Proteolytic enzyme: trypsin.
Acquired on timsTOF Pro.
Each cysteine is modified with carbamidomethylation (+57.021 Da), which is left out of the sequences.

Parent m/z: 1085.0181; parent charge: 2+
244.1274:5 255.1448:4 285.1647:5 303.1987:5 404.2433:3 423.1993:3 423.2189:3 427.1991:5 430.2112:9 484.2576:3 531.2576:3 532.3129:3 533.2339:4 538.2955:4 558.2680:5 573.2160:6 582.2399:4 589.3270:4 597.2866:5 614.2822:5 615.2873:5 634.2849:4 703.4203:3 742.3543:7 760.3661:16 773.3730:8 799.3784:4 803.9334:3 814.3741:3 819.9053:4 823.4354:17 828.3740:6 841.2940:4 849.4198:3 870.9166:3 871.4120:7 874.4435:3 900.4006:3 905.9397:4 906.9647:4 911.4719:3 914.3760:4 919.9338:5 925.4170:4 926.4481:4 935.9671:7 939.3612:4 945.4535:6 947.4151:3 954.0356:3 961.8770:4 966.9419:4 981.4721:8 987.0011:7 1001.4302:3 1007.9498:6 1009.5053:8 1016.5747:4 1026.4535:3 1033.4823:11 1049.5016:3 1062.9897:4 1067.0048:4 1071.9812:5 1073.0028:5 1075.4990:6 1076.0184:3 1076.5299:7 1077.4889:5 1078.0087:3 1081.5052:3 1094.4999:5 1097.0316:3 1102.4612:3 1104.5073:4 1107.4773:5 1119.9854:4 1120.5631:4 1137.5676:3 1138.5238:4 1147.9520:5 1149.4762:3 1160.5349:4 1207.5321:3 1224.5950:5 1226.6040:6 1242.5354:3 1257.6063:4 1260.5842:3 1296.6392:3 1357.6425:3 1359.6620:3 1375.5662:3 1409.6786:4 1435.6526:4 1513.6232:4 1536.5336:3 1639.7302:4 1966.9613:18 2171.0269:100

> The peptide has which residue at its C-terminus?
That is lysine (K).

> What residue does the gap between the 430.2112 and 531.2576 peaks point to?
The match is threonine (T): gap 101.0464, residue mass 101.0477.

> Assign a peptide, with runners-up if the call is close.
- AMVGATTQGGASQWSFGQTVGK (confidence 0.99)

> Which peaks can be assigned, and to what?
303.1987 -> y3, 404.2433 -> y4, 532.3129 -> y5, 589.3270 -> y6, 823.4354 -> y8, 1009.5053 -> y9, 1137.5676 -> y10, 1224.5950 -> y11, 1409.6786 -> y14, 819.9053 -> y16²⁺, 905.9397 -> y18²⁺, 1966.9613 -> y20, 1049.5016 -> y21²⁺, 430.2112 -> b5, 531.2576 -> b6, 760.3661 -> b8, 945.4535 -> b11, 1160.5349 -> b13, 742.3543 -> b8-H2O, 799.3784 -> b9-H2O, 1076.0184 -> p-H2O²⁺

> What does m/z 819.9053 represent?
m/z 819.9053 is y16²⁺: the last 16 residues (TQGGASQWSFGQTVGK), charge 2+.

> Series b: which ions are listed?
b5, b6, b8, b11 and b13.

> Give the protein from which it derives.
TonB-dependent outer membrane receptor (CCNA_02792, A0A0H3CBJ1), residues 312 to 333.